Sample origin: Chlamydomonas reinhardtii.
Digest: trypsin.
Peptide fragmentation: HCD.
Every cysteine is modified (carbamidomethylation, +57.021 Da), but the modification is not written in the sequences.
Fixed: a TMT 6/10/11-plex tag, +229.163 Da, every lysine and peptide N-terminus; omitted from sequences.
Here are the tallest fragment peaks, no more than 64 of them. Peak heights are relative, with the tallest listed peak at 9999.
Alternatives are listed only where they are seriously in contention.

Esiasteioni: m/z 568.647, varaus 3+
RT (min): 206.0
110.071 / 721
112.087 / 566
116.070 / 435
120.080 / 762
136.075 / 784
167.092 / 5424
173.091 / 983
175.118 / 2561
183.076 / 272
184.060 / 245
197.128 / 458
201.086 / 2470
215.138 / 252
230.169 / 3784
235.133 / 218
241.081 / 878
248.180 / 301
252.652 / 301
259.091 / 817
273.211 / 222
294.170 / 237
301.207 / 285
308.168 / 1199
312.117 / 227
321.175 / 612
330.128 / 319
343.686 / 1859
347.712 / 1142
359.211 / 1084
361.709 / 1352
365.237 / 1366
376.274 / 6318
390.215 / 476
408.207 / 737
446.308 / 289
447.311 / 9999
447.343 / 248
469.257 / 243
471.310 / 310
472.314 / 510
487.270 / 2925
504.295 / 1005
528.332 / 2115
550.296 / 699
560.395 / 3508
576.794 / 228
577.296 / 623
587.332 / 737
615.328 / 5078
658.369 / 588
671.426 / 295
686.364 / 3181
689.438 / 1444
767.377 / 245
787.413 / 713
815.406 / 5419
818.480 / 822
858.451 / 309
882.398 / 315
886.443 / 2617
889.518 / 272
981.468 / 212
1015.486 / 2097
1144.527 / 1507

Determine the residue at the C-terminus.
Lysine (K).

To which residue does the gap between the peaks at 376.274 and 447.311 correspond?
The observed gap, 71.037, agrees with the residue mass of alanine (A), 71.037.

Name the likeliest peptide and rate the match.
1. EQQAEAEELAK - 99%

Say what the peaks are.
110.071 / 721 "unknown"
112.087 / 566 "unknown"
116.070 / 435 "unknown"
120.080 / 762 "unknown"
136.075 / 784 "unknown"
167.092 / 5424 "unknown"
173.091 / 983 "internal AE-CO"
175.118 / 2561 "unknown"
183.076 / 272 "internal AE-H2O"
184.060 / 245 "unknown"
197.128 / 458 "unknown"
201.086 / 2470 "internal AE"
215.138 / 252 "unknown"
230.169 / 3784 "whole tag"
235.133 / 218 "unknown"
241.081 / 878 "internal EE-H2O"
248.180 / 301 "unknown"
252.652 / 301 "unknown"
259.091 / 817 "internal EE"
273.211 / 222 "unknown"
294.170 / 237 "unknown"
301.207 / 285 "unknown"
308.168 / 1199 "unknown"
312.117 / 227 "internal EAE-H2O"
321.175 / 612 "unknown"
330.128 / 319 "internal EAE"
343.686 / 1859 "unknown"
347.712 / 1142 "unknown"
359.211 / 1084 "b1"
361.709 / 1352 "unknown"
365.237 / 1366 "unknown"
376.274 / 6318 "y1"
390.215 / 476 "unknown"
408.207 / 737 "unknown"
446.308 / 289 "unknown"
447.311 / 9999 "y2"
447.343 / 248 "unknown"
469.257 / 243 "b2-H2O"
471.310 / 310 "unknown"
472.314 / 510 "unknown"
487.270 / 2925 "b2"
504.295 / 1005 "unknown"
528.332 / 2115 "unknown"
550.296 / 699 "unknown"
560.395 / 3508 "y3"
576.794 / 228 "unknown"
577.296 / 623 "unknown"
587.332 / 737 "a3"
615.328 / 5078 "b3"
658.369 / 588 "a4"
671.426 / 295 "y4-H2O"
686.364 / 3181 "b4"
689.438 / 1444 "y4"
767.377 / 245 "unknown"
787.413 / 713 "a5"
815.406 / 5419 "b5"
818.480 / 822 "y5"
858.451 / 309 "a6"
882.398 / 315 "unknown"
886.443 / 2617 "b6"
889.518 / 272 "y6"
981.468 / 212 "unknown"
1015.486 / 2097 "b7"
1144.527 / 1507 "b8"

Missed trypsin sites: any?
None present.

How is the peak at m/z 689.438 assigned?
Ion: y4. m/z: 689.438. Corresponds to the last 4 residues (ELAK), charge 1+.